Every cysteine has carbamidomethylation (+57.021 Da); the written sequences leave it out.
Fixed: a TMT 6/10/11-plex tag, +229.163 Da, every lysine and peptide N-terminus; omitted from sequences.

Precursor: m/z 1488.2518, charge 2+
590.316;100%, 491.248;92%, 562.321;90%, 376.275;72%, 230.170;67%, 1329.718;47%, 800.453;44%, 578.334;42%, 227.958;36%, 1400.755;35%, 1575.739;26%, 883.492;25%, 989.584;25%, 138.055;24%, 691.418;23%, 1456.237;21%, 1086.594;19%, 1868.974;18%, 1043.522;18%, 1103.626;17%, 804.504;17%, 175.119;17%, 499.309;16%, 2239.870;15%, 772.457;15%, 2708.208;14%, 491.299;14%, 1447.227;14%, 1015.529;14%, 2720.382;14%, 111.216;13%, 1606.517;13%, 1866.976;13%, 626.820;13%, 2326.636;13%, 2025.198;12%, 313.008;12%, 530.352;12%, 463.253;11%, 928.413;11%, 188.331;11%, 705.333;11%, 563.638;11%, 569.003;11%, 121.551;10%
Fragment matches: 376.28: y1, 491.30: y2, 578.33: y3, 691.42: y4, 804.50: y5, 989.58: y7, 1103.63: y8, 1329.72: y10, 1400.76: y11, 1868.97: y15, 491.25: b2, 590.32: b3, 800.45: b5, 1575.74: b11, 1086.59: y8-NH3, 883.49: b6-CH4SO, 1043.52: b7-CH4SO, 463.25: a2, 562.32: a3, 772.46: a5, 230.17: intact tag
Best candidate: TCVPLM[+15.9949]CPELEAPENGQLLSDK
How sure: 99%
PTMs: oxidation on M6 | Elemental formula: C121[13C]8H213N29[15N]2O42S3 | Calculated mass: 2974.4856 Da | Precursor mass error: +1.2 ppm | Protein: Uninflatable, isoform C (uif, E1JHA6) | Species: Drosophila melanogaster | Measured neutral mass: 2974.489 Da | Residues the ladder does not order: T1-C2, P4-L5, M6-C7, P8-E11, P13-E14, G16-Q17

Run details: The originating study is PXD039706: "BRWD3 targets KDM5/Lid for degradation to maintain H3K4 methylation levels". This one is from Drosophila melanogaster. Sample conditions: material: embryos; time: 18-24 h after egg laying; extract: anti-HA immunoprecipitation; mixed conditions: BRWD3-HA IP and Oregon-R control IP, 3 replicates each. enzyme=trypsin. Acquisition: HCD on Orbitrap Fusion.